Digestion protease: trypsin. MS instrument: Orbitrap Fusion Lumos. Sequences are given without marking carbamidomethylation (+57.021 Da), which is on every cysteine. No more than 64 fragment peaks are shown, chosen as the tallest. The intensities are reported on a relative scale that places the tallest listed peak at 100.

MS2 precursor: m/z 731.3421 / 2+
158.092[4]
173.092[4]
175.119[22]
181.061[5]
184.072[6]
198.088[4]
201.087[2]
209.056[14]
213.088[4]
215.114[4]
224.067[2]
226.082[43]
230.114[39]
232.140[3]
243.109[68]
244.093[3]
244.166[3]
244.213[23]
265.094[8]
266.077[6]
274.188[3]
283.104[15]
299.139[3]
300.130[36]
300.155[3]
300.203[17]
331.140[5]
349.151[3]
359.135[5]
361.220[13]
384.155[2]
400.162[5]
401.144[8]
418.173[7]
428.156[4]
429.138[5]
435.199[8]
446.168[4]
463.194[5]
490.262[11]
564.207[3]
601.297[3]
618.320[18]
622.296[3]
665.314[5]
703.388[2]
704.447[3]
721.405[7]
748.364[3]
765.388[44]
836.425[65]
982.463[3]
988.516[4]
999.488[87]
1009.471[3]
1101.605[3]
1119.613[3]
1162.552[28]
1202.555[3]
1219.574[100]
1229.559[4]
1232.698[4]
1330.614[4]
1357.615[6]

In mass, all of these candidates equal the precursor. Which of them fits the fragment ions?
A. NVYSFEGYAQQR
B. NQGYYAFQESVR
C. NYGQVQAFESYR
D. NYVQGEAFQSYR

Answer: B, NQGYYAFQESVR. Matched fragment ions of the b and y series: 1 for A, 13 for B, 3 for C and 1 for D.

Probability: 99%
Fragment matches:
1219.57,y10
999.49,y8
243.11,b2
836.43,y7
765.39,y6
226.08,b2-17
300.13,b3
1162.55,y9
175.12,y1
618.32,y5
283.10,b3-17
361.22,y3
490.26,y4
435.20,a4
463.19,b4
665.31,y11-18^2
446.17,b4-17
215.11,a2
1330.61,y11-17
158.09,y1-17
1202.56,y10-17
274.19,y2
982.46,y8-17
601.30,y5-17
748.36,y6-17
349.15,internal QGY
384.16,internal GYY